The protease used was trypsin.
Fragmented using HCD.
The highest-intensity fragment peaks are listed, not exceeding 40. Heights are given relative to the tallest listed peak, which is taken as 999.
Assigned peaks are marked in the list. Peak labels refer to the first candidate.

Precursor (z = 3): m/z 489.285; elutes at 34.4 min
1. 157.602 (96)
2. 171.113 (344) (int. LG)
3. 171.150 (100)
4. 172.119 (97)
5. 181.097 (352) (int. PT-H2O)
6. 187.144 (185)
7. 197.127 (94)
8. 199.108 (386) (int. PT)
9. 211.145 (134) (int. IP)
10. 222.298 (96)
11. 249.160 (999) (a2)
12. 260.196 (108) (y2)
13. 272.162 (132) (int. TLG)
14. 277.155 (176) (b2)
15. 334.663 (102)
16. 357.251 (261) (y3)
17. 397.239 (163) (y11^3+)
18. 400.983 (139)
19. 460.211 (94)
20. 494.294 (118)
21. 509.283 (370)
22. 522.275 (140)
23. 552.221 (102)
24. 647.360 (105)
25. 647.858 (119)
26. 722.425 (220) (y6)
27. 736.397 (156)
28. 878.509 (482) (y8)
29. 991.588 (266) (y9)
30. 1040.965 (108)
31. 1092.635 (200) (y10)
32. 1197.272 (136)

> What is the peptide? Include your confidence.
YIPTLGVEVHPLK
Probability: 0.99